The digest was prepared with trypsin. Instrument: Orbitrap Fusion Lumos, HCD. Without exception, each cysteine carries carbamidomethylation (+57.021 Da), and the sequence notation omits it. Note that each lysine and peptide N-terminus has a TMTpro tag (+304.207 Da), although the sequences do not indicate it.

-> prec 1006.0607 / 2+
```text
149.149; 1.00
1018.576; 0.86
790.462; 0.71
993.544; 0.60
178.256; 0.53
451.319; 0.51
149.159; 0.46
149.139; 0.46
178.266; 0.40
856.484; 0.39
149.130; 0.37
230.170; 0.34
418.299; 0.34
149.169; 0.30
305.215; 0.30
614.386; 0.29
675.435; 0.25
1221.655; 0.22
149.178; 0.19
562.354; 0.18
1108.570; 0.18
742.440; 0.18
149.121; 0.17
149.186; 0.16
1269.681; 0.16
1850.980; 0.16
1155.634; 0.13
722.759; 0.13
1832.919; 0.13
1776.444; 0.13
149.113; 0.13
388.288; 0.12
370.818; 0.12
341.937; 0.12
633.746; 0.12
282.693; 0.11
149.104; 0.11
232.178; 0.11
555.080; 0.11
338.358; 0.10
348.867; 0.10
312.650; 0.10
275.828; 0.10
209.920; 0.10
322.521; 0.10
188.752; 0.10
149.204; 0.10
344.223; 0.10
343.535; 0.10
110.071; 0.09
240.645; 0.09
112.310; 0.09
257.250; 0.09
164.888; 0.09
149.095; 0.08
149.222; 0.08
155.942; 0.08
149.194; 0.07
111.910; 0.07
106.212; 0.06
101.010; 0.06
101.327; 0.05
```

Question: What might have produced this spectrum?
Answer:
* LGSLDIDHNQYK (0.99)

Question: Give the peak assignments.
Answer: Imm-H = 110.071 | intact tag = 305.215 | b1 = 418.299 | y1 = 451.319 | b3 = 562.354 | y2 = 614.386 | b4 = 675.435 | y3 = 742.440 | b5 = 790.462 | y4 = 856.484 | y5 = 993.544 | b7 = 1018.576 | y6 = 1108.570 | b8 = 1155.634 | y7 = 1221.655 | b9 = 1269.681

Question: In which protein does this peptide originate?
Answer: Myosin-6 (Myh6, Q02566), residues 748 to 759; the same sequence is also encoded elsewhere (other genes: 1).

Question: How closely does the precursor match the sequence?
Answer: A theoretical m/z of 1006.0588 puts the error at +1.8 ppm.

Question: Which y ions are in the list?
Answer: y1, y2, y3, y4, y5, y6 and y7.